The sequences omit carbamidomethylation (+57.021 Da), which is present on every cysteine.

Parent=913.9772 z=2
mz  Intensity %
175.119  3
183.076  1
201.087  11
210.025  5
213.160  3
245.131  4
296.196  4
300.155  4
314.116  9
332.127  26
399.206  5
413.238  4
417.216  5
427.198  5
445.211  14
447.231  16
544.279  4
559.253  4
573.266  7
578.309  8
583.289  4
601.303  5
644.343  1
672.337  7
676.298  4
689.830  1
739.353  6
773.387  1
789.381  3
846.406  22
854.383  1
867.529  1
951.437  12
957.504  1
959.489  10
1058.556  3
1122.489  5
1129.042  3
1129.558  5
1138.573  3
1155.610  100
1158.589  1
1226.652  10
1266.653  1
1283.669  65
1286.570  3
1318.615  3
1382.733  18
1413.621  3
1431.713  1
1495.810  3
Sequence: EAMLVGAPVIGLNDSGGAR [99%]
Monoisotopic mass: 1825.9356 Da
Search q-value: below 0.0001
From protein: Propionyl-CoA carboxylase beta chain, mitochondrial (pccb-1, Q20676)
Precursor neutral mass: 1825.940 Da
Annotated peaks: y1 175.119 | b2-18 183.076 | b2 201.087 | internal-LV 213.160 | internal-ML 245.131 | b3-18 314.116 | b3 332.127 | a4 417.216 | b4-18 427.198 | b4 445.211 | y5 447.231 | b5 544.279 | y12(2+) 578.309 | b6-18 583.289 | b6 601.303 | a7 644.343 | b7 672.337 | y7 676.298 | y8 789.381 | y9 846.406 | y10 959.489 | y11 1058.556 | y12 1155.610 | y13 1226.652 | y14 1283.669 | y15 1382.733 | y16 1495.810

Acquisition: The sample analysed here came from Caenorhabditis elegans. Conditions of this sample: material: whole worms; extract: tryptic digest of worm lysate. Protein cleavage by trypsin. Measurements were performed with Q Exactive as the instrument.